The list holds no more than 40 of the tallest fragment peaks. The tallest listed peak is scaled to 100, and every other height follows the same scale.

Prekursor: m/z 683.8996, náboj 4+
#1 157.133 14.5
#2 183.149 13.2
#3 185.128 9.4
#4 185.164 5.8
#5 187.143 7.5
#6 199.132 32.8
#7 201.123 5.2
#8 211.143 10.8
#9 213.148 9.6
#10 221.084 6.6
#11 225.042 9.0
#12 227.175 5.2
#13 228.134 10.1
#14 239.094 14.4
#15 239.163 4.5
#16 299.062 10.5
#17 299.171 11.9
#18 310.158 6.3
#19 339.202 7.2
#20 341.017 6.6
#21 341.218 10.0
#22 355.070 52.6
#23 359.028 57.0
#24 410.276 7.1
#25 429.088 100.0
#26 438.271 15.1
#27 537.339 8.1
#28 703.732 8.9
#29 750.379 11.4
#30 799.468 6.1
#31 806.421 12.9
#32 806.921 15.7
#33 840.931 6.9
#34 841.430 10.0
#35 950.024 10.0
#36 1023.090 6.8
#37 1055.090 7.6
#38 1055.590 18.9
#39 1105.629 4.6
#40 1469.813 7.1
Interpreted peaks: {"a2": 157.133, "b2": 185.128, "b3": 299.171, "y19+++": 703.732, "y17++": 950.024, "y19-CH4SO++": 1023.090, "y19++": 1055.090, "y19++ isotope": 1055.590, "y13": 1469.813}
Likeliest peptide: ALNLIVPIVSDKPAIM[+15.9949]LELHAAFLK
ID confidence: fairly confident, 90%
Formula: C128H214N30O33S
Calculated mass: 2731.5710 Da
Error: -0.6 ppm
Protein: Protein purity of essence (poe, Q9VLT5)
Location: 1230-1254

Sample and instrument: Sample source (organism): Drosophila melanogaster. Sample conditions: material: ovary; extract: streptavidin-enriched biotinylated peptides. Enzyme: trypsin. Mass spectrometer: Orbitrap Eclipse. Fragmentation method: HCD.